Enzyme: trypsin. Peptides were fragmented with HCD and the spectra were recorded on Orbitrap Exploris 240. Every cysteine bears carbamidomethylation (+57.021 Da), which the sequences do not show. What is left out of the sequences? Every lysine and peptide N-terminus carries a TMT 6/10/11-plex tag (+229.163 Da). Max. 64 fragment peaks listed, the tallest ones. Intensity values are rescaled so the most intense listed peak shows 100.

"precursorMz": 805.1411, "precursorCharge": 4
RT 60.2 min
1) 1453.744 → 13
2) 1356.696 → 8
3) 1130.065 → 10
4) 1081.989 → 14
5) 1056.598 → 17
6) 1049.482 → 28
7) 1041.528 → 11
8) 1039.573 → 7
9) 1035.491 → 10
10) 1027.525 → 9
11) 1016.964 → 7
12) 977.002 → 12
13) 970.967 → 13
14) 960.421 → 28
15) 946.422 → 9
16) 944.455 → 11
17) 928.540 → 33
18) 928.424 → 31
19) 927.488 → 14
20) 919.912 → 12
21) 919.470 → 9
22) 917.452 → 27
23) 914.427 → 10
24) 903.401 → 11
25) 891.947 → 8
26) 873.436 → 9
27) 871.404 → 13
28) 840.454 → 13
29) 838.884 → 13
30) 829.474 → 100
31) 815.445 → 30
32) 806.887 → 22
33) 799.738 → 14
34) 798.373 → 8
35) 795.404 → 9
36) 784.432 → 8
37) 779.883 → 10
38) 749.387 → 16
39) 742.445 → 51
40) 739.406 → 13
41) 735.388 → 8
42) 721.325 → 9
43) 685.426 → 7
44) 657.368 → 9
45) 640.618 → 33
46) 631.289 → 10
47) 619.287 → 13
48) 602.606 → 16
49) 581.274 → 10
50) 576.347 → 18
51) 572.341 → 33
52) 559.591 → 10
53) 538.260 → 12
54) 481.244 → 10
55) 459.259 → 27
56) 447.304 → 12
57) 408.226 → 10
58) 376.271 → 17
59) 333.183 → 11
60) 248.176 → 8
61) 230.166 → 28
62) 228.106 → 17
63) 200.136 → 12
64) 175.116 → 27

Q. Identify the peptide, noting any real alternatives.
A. RVTNDARENEM(ox)DENLEQVSGIIGNLR - 90%

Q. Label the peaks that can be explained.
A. 175.116 [y1], 459.259 [y4], 572.341 [y5], 685.426 [y6], 742.445 [y7], 829.474 [y8], 928.540 [y9], 1056.598 [y10], 815.445 [b5], 408.226 [b5++], 838.884 [b12++], 559.591 [b12+++], 903.401 [b13++], 602.606 [b13+++], 960.421 [b14++], 640.618 [b14+++], 1016.964 [b15++], 721.325 [b16+++], 1039.573 [y10-NH3], 230.166 [intact tag]

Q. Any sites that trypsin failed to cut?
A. 2; cleavage was missed after R1 and R7.

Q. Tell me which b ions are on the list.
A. b5, b12, b13, b14, b15 and b16.

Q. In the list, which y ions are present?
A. y1, y4, y5, y6, y7, y8, y9 and y10.